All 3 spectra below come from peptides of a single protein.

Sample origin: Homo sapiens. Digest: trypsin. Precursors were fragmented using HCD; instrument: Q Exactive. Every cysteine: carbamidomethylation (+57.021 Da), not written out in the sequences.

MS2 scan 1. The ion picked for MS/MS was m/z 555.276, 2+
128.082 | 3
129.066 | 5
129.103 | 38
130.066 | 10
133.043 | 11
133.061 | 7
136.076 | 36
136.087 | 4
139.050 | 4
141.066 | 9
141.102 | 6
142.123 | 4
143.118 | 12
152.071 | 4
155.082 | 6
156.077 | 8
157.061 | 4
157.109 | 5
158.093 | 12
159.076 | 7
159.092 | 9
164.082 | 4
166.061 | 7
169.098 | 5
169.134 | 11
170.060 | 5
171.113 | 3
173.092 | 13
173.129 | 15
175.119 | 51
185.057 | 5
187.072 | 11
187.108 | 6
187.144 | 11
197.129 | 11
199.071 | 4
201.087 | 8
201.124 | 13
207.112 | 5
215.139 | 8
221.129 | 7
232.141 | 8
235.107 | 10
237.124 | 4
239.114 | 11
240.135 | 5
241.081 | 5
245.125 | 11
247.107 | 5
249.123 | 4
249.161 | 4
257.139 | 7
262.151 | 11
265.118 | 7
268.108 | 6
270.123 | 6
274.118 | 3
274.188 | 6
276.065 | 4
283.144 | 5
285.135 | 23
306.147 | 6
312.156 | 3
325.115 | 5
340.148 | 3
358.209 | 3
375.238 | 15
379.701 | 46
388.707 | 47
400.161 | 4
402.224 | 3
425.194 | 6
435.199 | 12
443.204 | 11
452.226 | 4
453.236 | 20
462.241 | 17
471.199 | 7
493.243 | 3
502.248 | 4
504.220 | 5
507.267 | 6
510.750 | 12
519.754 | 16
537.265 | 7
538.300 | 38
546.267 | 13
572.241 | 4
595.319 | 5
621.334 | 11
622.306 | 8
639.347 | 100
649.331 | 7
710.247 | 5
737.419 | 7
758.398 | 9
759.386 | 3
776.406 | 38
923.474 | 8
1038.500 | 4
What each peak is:
175.119: y1 +R
262.151: y2 +S
375.238: y3 +L
538.300: y4 +Y
639.347: y5 +T
776.406: y6 +H
388.707: y6²⁺
923.474: y7 +F
462.241: y7²⁺
1038.500: y8 +D
519.754: y8²⁺
187.072: b2 +AD
471.199: b4 +FH
157.109: y1-H2O
158.093: y1-NH3
245.125: y2-NH3
358.209: y3-NH3
621.334: y5-H2O
758.398: y6-H2O
759.386: y6-NH3
379.701: y6-H2O²⁺
453.236: y7-H2O²⁺
510.750: y8-H2O²⁺
159.076: a2
306.147: a3
443.204: a4
546.267: parent-H2O²⁺
173.129: internal-LS-CO
201.124: internal-LS
237.124: internal-TY-CO
239.114: internal-HT
247.107: internal-TY-H2O
257.139: internal-FH-CO
265.118: internal-TY
285.135: internal-FH
400.161: internal-DFH
136.076: imm. Y
Peptide: ADFHTYLSR
Posterior probability: 0.99

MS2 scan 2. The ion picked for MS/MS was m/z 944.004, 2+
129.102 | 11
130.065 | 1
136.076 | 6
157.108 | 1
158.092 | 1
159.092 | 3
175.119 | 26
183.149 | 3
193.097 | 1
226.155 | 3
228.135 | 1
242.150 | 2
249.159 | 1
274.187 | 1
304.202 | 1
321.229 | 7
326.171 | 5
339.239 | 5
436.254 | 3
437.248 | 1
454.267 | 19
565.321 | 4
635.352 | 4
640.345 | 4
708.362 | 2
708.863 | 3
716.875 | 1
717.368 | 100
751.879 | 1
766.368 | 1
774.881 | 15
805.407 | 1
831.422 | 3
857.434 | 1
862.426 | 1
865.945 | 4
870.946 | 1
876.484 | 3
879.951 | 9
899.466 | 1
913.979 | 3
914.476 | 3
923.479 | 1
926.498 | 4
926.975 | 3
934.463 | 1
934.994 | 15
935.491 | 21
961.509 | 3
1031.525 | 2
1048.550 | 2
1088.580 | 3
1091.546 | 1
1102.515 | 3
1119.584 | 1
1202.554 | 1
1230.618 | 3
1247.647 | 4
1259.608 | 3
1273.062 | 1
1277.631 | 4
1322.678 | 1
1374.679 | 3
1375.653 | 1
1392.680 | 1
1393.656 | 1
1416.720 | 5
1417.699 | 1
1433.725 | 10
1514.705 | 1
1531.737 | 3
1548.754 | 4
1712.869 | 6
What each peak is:
175.119: y1 +R
565.321: y4 +SFR
1048.550: y9
1119.584: y10 +A
1247.647: y12 +GA
1433.725: y13 +W
717.368: y13²⁺
1548.754: y14 +D
774.881: y14²⁺
831.422: y15²⁺ +I
879.951: y16²⁺ +P
226.155: b2 +KP
339.239: b3 +I
454.267: b4 +D
640.345: b5 +W
1322.678: b13
1712.869: b16 +SFR
157.108: y1-H2O
158.092: y1-NH3
1031.525: y9-NH3
1230.618: y12-NH3
708.362: y13-H2O²⁺
708.863: y13-NH3²⁺
1531.737: y14-NH3
766.368: y14-NH3²⁺
870.946: y16-H2O²⁺
321.229: b3-H2O
436.254: b4-H2O
1392.680: b14-NH3
934.994: parent-H2O²⁺
935.491: parent-NH3²⁺
326.171: internal-PID
159.092: imm. W
Peptide: KPIDWGAASPAVQ[+0.9840]SFRR
Posterior probability: 0.95

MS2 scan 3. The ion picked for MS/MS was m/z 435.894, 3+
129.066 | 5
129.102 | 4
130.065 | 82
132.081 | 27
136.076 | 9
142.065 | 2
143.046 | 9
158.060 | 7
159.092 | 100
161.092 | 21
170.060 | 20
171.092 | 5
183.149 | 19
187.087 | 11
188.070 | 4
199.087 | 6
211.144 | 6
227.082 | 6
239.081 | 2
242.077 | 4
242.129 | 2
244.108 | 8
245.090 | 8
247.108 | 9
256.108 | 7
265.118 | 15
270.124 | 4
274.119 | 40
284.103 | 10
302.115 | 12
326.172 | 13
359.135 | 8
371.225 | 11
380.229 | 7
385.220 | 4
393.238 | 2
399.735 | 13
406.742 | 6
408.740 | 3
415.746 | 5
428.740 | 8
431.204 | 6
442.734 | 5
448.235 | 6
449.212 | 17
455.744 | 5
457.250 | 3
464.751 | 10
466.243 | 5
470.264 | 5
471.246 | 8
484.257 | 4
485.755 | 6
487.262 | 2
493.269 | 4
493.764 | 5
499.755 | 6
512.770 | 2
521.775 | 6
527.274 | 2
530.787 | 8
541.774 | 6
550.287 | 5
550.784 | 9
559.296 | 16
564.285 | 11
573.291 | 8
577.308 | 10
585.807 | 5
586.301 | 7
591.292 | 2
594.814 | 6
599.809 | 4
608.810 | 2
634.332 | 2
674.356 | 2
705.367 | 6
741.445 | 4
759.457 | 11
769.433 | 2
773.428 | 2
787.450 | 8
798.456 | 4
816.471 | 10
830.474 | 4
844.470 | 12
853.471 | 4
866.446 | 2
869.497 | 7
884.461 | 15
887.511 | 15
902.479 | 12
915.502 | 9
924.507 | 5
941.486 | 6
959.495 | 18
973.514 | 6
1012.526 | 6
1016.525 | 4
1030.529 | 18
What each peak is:
161.092: y2 +AA
449.212: b3 +EYR
577.308: b4 +K
674.356: b5 +P
787.450: b6 +I
902.479: b7 +D
573.291: b9²⁺ +WG
608.810: b10²⁺ +A
431.204: b3-H2O
559.296: b4-H2O
769.433: b6-H2O
385.220: b6-H2O²⁺
884.461: b7-H2O
442.734: b7-H2O²⁺
564.285: b9-H2O²⁺
599.809: b10-H2O²⁺
265.118: a2
326.172: internal-PID
359.135: internal-DWG
136.076: imm. Y
159.092: imm. W
Peptide: EYRKPIDWGAA
Posterior probability: 0.98

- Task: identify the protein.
  Gamma-crystallin S (CRYGS, P22914).

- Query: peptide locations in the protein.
  ADFHTYLSR (28-36), EYRKPIDWGAA (156-166), KPIDWGAASPAVQSFRR (159-175).

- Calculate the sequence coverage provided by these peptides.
  They cover 29 of 178 residues (16%).